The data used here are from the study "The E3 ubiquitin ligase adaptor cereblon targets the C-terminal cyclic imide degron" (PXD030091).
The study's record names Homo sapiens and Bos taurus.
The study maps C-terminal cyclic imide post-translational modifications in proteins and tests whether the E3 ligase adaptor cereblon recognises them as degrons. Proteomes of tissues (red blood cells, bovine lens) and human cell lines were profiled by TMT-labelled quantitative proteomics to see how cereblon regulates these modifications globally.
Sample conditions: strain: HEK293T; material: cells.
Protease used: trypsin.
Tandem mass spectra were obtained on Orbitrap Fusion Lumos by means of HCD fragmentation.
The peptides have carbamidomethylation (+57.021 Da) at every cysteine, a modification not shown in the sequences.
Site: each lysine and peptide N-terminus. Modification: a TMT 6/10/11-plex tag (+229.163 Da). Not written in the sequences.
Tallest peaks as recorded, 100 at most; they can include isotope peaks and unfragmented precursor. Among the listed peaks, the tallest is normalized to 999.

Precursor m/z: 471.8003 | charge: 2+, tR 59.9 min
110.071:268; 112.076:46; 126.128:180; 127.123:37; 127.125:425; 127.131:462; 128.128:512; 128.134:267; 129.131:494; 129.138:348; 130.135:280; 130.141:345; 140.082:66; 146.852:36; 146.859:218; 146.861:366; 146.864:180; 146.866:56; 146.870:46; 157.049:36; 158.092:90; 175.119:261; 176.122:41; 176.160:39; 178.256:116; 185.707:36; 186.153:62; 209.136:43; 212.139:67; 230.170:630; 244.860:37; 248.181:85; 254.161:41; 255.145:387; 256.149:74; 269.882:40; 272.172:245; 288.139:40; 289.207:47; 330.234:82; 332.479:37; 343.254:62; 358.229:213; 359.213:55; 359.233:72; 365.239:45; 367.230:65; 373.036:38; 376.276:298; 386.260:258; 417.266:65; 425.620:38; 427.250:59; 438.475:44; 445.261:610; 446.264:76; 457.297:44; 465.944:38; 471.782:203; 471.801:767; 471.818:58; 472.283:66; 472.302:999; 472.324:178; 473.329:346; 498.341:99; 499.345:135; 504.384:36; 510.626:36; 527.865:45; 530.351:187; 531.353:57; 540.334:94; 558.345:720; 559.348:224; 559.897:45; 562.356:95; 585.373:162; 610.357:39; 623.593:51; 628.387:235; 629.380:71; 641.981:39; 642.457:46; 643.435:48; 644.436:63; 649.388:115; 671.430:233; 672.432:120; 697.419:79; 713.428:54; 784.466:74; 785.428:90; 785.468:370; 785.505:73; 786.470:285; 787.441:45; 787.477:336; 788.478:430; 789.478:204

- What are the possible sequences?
  AGSLLPR 0.98

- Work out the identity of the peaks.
  tag reporter at 126.13, tag reporter at 127.12, tag reporter at 127.13, tag reporter at 127.13, tag reporter at 128.13, tag reporter at 128.13, tag reporter at 129.13, tag reporter at 129.14, tag reporter at 130.14, tag reporter at 130.14, y1-NH3 at 158.09, y1 at 175.12, y1+i at 176.12, intact tag at 230.17, y2-H2O at 254.16, y2-NH3 at 255.15, y2-NH3+i at 256.15, y2 at 272.17, a2 at 330.23, b2 at 358.23, b2+i at 359.23, a3 at 417.27, b3-H2O at 427.25, b3 at 445.26, b3+i at 446.26, precursor²⁺ at 471.80, y4 at 498.34, a4 at 530.35, a4+i at 531.35, b4-H2O at 540.33, b4 at 558.35, b4+i at 559.35, y5 at 585.37, a5 at 643.44, b5 at 671.43, b5+i at 672.43

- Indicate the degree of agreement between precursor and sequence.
  Taking 471.8003 as the calculated m/z, the error equals -0.1 ppm.

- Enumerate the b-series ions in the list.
  b2, b3, b4 and b5.

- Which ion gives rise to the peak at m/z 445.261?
  m/z 445.261, ion b3, the first 3 residues (AGS), charge 1+.

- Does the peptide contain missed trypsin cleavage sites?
  Zero missed sites.